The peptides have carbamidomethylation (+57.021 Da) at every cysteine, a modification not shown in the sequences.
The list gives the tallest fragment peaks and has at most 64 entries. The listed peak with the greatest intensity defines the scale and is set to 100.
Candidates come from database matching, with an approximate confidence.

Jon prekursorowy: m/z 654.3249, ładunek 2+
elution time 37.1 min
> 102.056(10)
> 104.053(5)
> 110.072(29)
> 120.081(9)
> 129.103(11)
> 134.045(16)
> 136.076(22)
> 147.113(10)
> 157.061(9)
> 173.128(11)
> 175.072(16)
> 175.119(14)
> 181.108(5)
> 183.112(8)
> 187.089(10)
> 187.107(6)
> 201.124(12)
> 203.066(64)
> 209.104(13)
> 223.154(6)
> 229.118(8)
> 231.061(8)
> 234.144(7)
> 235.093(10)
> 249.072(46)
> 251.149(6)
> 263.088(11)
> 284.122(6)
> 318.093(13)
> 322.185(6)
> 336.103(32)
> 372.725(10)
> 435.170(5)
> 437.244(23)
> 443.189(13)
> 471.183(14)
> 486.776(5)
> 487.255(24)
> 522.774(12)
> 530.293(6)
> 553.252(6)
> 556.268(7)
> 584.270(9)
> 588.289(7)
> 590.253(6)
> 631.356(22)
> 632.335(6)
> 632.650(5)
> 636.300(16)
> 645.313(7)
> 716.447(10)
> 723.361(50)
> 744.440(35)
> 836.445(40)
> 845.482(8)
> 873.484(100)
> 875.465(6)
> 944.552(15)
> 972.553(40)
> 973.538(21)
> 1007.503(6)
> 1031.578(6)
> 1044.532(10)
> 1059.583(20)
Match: RPLTYIEVSDD (very strong)
Molecular formula: C57H90N14O21
Precursor mass error: -4.0 ppm
Protein: Uncharacterized protein (PSYICH_LOCUS4384, A0A9P0CR35)
Residues: 1213-1223
Peptide ends: one end was not made by the enzyme
Fragment ions:
> 102.056(10) E immonium
> 104.053(5) n/a
> 110.072(29) n/a
> 120.081(9) n/a
> 129.103(11) n/a
> 134.045(16) y1
> 136.076(22) Y immonium
> 147.113(10) n/a
> 157.061(9) n/a
> 173.128(11) n/a
> 175.072(16) SD-CO internal
> 175.119(14) n/a
> 181.108(5) n/a
> 183.112(8) n/a
> 187.089(10) n/a
> 187.107(6) VS internal
> 201.124(12) EV-CO internal
> 203.066(64) SD internal
> 209.104(13) n/a
> 223.154(6) n/a
> 229.118(8) EV internal
> 231.061(8) y2-H2O
> 234.144(7) n/a
> 235.093(10) n/a
> 249.072(46) y2
> 251.149(6) n/a
> 263.088(11) n/a
> 284.122(6) n/a
> 318.093(13) y3-H2O
> 322.185(6) n/a
> 336.103(32) y3
> 372.725(10) b6++
> 435.170(5) y4
> 437.244(23) b7++
> 443.189(13) n/a
> 471.183(14) n/a
> 486.776(5) b8++
> 487.255(24) n/a
> 522.774(12) n/a
> 530.293(6) b9++
> 553.252(6) n/a
> 556.268(7) n/a
> 584.270(9) n/a
> 588.289(7) n/a
> 590.253(6) n/a
> 631.356(22) b5
> 632.335(6) n/a
> 632.650(5) n/a
> 636.300(16) n/a
> 645.313(7) n/a
> 716.447(10) a6
> 723.361(50) n/a
> 744.440(35) b6
> 836.445(40) n/a
> 845.482(8) a7
> 873.484(100) b7
> 875.465(6) n/a
> 944.552(15) a8
> 972.553(40) b8
> 973.538(21) n/a
> 1007.503(6) n/a
> 1031.578(6) n/a
> 1044.532(10) n/a
> 1059.583(20) b9

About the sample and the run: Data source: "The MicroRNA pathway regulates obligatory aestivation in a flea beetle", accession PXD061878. The specimen is from Psylliodes chrysocephalus. Experimental condition: material: whole body, adult females (pool of 4). The protease here was trypsin. The peptide ions were fragmented by HCD; the mass spectrometer was Q Exactive.